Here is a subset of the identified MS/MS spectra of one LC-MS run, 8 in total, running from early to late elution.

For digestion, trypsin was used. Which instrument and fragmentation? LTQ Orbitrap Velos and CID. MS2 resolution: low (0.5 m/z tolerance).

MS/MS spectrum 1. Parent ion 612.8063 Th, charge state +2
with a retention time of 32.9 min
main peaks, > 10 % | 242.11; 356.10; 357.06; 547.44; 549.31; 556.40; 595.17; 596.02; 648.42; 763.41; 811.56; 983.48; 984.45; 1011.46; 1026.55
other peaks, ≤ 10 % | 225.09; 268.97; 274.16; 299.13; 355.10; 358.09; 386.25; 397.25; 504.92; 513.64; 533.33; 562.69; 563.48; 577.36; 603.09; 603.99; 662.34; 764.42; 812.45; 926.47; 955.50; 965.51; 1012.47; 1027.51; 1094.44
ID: IQGYTETIDGK, 0.99
Formula: C53H85N13O20; Monoisotopic mass: 1223.6034 Da; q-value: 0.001; Residues whose order the peaks leave open: T7-K11
Ion assignments: 533.33 [y5] | 662.34 [y6 +E] | 763.41 [y7 +T] | 926.47 [y8 +Y] | 983.48 [y9 +G] | 556.40 [y10^2+ +Q] | 242.11 [b2 +IQ] | 299.13 [b3 +G] | 563.48 [b5 +YT] | 965.51 [y9-H2O] | 1094.44 [y10-NH3] | 547.44 [y10-H2O^2+] | 225.09 [b2-NH3] | 764.42 [y7 iso1] | 984.45 [y9 iso1]

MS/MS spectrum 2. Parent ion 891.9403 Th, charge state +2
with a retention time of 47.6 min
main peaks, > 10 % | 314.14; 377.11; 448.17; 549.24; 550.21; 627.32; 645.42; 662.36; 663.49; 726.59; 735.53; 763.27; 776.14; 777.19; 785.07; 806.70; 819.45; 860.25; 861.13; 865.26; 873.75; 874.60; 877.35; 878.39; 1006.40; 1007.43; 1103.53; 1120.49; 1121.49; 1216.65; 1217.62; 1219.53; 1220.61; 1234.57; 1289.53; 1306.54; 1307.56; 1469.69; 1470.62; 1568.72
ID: TIVYSVNENTLTADDK, 0.99
Formula: C76H123N19O30; Monoisotopic mass: 1781.8683 Da; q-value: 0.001; Residues whose order the peaks leave open: T1-I2, D14-K16
Ion assignments: 377.11 [y3 +DDK] | 448.17 [y4 +A] | 549.24 [y5 +T] | 662.36 [y6 +L] | 763.27 [y7 +T] | 877.35 [y8 +N] | 1006.40 [y9 +E] | 1120.49 [y10 +N] | 1219.53 [y11 +V] | 1306.54 [y12 +S] | 1469.69 [y13 +Y] | 735.53 [y13^2+] | 1568.72 [y14 +V] | 785.07 [y14^2+] | 314.14 [b3 +TIV] | 1234.57 [b11] | 1289.53 [y12-NH3] | 1103.53 [b10-H2O] | 1216.65 [b11-H2O] | 1217.62 [b11-NH3] | 550.21 [y5 iso1] | 878.39 [y8 iso1] | 1007.43 [y9 iso1] | 1220.61 [y11 iso1] | 1307.56 [y12 iso1] | 1470.62 [y13 iso1]

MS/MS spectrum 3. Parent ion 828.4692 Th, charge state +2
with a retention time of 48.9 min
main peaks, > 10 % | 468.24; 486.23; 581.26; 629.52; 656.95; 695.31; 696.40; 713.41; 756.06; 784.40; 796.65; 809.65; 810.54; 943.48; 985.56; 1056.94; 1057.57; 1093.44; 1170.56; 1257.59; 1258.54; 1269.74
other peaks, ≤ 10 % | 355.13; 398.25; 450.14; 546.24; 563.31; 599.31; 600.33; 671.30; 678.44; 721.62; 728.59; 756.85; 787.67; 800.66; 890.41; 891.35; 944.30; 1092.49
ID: ITATVINPNSVAQSIK, 0.90
Formula: C72H126N20O24; Monoisotopic mass: 1654.9254 Da; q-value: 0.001; Residues whose order the peaks leave open: I1-T2, A3-T4, N9-V11, A12-K16
Ion assignments: 546.24 [y5] | 943.48 [y9] | 1057.57 [y10 +N] | 1170.56 [y11 +I] | 1269.74 [y12 +V] | 721.62 [y14^2+ +AT] | 486.23 [b5] | 599.31 [b6 +I] | 713.41 [b7 +N] | 810.54 [b8 +P] | 468.24 [b5-H2O] | 581.26 [b6-H2O] | 695.31 [b7-H2O] | 944.30 [y9 iso1]

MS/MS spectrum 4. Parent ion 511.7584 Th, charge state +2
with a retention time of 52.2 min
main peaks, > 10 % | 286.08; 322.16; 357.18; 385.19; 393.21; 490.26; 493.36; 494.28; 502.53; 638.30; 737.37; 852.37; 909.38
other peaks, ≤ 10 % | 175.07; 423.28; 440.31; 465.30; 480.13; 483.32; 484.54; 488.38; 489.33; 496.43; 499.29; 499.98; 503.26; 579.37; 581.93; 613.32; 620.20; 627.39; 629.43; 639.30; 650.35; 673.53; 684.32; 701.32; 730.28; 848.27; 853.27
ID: LGDVMNAFR, 0.99
Formula: C44H71N13O13S; Monoisotopic mass: 1021.5015 Da; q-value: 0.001; Residues whose order the peaks leave open: M5-N6
Ion assignments: 175.07 [y1 +R] | 322.16 [y2 +F] | 393.21 [y3 +A] | 638.30 [y5 +MN] | 737.37 [y6 +V] | 852.37 [y7 +D] | 909.38 [y8 +G] | 286.08 [b3 +LGD] | 385.19 [b4 +V] | 701.32 [b7 +MNA] | 848.27 [b8 +F] | 490.26 [y4-NH3] | 613.32 [b6-NH3] | 684.32 [b7-NH3] | 357.18 [a4] | 502.53 [p-H2O^2+] | 639.30 [y5 iso1] | 853.27 [y7 iso1]

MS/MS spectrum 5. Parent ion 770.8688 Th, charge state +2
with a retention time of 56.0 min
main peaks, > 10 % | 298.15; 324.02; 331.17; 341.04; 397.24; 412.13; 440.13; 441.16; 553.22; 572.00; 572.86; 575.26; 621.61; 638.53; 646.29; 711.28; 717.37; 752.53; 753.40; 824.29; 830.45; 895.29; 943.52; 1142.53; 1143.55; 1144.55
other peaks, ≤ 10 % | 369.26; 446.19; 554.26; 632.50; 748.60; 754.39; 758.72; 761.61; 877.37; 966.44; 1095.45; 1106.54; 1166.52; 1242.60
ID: SSEMYLIAAEAEAR, 0.99
Formula: C65H105N17O24S; Monoisotopic mass: 1539.7239 Da; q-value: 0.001; Residues whose order the peaks leave open: S1-M4, E12-R14
Ion assignments: 446.19 [y4] | 575.26 [y5 +E] | 646.29 [y6 +A] | 717.37 [y7 +A] | 830.45 [y8 +I] | 943.52 [y9 +L] | 1106.54 [y10 +Y] | 711.28 [b6] | 824.29 [b7 +I] | 895.29 [b8 +A] | 966.44 [b9 +A] | 1095.45 [b10 +E] | 1166.52 [b11 +A] | 877.37 [b8-H2O]

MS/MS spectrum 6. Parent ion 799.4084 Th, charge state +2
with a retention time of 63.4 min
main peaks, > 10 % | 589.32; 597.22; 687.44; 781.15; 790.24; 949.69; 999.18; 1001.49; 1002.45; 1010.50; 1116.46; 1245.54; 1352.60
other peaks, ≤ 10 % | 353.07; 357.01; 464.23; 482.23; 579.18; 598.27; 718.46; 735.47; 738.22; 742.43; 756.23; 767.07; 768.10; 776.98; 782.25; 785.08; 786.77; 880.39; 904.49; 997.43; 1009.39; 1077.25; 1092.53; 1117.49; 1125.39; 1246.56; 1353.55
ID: [Gln->pyro-Glu]-QLKEDPWETIEVK, 0.99
Formula: C73H112N16O24; Monoisotopic mass: 1596.8035 Da; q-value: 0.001; Residues whose order the peaks leave open: Q1-L2, T9-E11, V12-K13
Ion assignments: 589.32 [y5] | 718.46 [y6 +E] | 904.49 [y7 +W] | 1001.49 [y8 +P] | 1116.46 [y9 +D] | 1245.54 [y10 +E] | 687.44 [y11^2+ +K] | 353.07 [b3 +[Gln->pyro-Glu]-QLK] | 482.23 [b4 +E] | 597.22 [b5 +D] | 880.39 [b7 +PW] | 1009.39 [b8 +E] | 1352.60 [b11 +TIE] | 464.23 [b4-H2O] | 579.18 [b5-H2O] | 1092.53 [b9-H2O] | 790.24 [p-H2O^2+] | 598.27 [b5 iso1] | 1002.45 [y8 iso1] | 1117.49 [y9 iso1] | 1246.56 [y10 iso1] | 1353.55 [b11 iso1]

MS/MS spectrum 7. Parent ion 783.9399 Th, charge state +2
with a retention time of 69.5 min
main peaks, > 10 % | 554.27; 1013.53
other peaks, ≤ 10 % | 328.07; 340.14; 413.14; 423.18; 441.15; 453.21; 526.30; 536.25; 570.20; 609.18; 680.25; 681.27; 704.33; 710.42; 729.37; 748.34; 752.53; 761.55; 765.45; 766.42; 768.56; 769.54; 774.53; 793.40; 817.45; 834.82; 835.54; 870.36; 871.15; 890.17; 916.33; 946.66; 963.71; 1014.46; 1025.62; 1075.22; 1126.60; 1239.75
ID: TPELIPVLTDEAIR, 0.90
Formula: C70H119N17O23; Monoisotopic mass: 1565.8665 Da; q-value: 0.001; Residues whose order the peaks leave open: T1-E3, P6-V7, T9-R14
Ion assignments: 704.33 [y6] | 817.45 [y7 +L] | 1013.53 [y9 +PV] | 1126.60 [y10 +I] | 1239.75 [y11 +L] | 328.07 [b3 +TPE] | 441.15 [b4 +L] | 554.27 [b5 +I] | 423.18 [b4-H2O] | 536.25 [b5-H2O] | 526.30 [a5] | 835.54 [a8] | 1014.46 [y9 iso1]

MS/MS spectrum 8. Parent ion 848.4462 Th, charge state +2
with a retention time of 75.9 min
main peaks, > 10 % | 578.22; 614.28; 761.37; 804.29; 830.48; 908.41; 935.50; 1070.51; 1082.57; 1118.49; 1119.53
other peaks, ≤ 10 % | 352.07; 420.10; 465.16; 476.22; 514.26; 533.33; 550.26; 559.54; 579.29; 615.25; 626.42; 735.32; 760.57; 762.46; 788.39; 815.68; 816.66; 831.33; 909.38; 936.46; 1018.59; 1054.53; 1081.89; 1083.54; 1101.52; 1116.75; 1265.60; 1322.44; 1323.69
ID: LLM[Oxidation]GFPLFFPQNQK, 0.99
Formula: C82H122N18O19S; Monoisotopic mass: 1694.8854 Da; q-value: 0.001; Residues whose order the peaks leave open: M3-G4, P6-L7, P10-K14
Ion assignments: 614.28 [y5] | 761.37 [y6 +F] | 908.41 [y7 +F] | 1118.49 [y9 +PL] | 1265.60 [y10 +F] | 735.32 [y12^2+ +M[Oxidation]G] | 578.22 [b5] | 788.39 [b7 +PL] | 935.50 [b8 +F] | 1082.57 [b9 +F] | 1101.52 [y9-NH3] | 550.26 [a5] | 1054.53 [a9] | 579.29 [b5 iso1] | 615.25 [y5 iso1] | 762.46 [y6 iso1] | 909.38 [y7 iso1] | 936.46 [b8 iso1] | 1083.54 [b9 iso1] | 1119.53 [y9 iso1]